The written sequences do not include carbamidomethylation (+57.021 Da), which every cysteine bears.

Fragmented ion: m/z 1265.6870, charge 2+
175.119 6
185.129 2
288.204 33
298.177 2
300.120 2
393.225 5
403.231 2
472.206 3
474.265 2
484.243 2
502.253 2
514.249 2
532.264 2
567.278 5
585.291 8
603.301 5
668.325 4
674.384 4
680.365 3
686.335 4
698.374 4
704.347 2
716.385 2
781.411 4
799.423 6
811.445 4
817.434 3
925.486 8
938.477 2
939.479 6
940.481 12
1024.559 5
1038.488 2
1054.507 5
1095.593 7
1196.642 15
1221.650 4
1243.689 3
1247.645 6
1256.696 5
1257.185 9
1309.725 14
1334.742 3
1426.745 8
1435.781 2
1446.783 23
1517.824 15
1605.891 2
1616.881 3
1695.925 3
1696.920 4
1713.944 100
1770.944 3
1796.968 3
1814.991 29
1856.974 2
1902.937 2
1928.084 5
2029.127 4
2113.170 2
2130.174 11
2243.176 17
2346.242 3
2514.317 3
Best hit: IATDTTLTPVAHLTAVNHSLADLR - confident
Mods: none
Molecular formula: C110H184N32O36
Theoretical neutral mass: 2529.3551 Da
Intensity explained: 80%
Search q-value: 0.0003
Neutral mass: 2529.359 Da
Order not fixed by the main ion series: I1-A2, T3-D4, S19-L20
Fragment ions: y16 (1713.944); y2 (288.204); y17 (1814.991); y13 (1446.783); b22 (2243.176); y11 (1196.642); y14 (1517.824); y12 (1309.725); y20 (2130.174); p-NH3++ (1257.185); y8 (925.486); b6-H2O (585.291); y10 (1095.593); b8-H2O (799.423); y1 (175.119); b6 (603.301); y18 (1928.084); y9 (1024.559); b12 (1221.650); y6 (674.384); b7-H2O (698.374); y7 (811.445); y19 (2029.127); y16-NH3 (1696.920); b13 (1334.742); b8 (817.434); y15 (1616.881); y16-H2O (1695.925); y22 (2346.242); y17-H2O (1796.968); y3 (403.231); b7 (716.385); b5-H2O (484.243); b14 (1435.781); b5 (502.253); b16 (1605.891); b2 (185.129); y4 (474.265); internal-TPV (298.177)

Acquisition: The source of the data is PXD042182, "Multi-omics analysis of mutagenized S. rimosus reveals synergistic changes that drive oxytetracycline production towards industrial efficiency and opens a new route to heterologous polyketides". This sample is of Streptomyces rimosus subsp. rimosus origin. Proteolytic enzyme: trypsin. Instrument used: Q Exactive HF. Processing: isotope clusters collapsed and converted to charge 1; other peaks left as measured.